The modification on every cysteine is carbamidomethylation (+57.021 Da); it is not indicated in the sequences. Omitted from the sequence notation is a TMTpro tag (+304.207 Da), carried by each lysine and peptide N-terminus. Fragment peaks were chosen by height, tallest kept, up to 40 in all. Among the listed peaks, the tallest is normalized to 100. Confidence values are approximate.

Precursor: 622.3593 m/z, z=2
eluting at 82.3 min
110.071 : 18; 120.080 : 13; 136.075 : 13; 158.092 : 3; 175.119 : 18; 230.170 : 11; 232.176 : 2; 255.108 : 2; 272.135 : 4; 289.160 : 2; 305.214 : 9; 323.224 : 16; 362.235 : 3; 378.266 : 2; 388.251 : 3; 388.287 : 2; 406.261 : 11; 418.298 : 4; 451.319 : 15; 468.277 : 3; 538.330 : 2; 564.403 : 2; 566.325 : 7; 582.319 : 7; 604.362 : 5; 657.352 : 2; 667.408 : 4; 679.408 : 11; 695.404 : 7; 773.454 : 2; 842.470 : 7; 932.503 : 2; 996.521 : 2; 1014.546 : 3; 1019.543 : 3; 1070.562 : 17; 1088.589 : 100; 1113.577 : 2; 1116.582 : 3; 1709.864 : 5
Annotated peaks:
y1: 175.119
y2: 289.160
b1: 362.235
b3: 566.325
b4: 679.408
b5: 842.470
y1-17: 158.092
y2-17: 272.135
a3: 538.330
imm(F): 120.080
imm(Y): 136.075
intact tag: 305.214
Candidate: GGFLYLNR
Confidence: 99%
PTMs: only the fixed ones | Monoisotopic mass: 1242.7045 Da | Matched intensity: 27% | Bonds covered: 6 of 7 | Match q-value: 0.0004 | Protein match: Tyrosine-protein kinase BAZ1B (Baz1b, Q9Z277) | Residues: 647-654 | Organism: Mus musculus | Precursor neutral mass: 1242.704 Da | Residues whose order the peaks leave open: G2-F3

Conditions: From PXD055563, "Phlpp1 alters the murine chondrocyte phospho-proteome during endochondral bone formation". Source species: Mus musculus. Conditions of this sample: material: chondrocytes; extract: total protein (unenriched); fraction: 03. Digest: trypsin. Instrument: Orbitrap Fusion Lumos.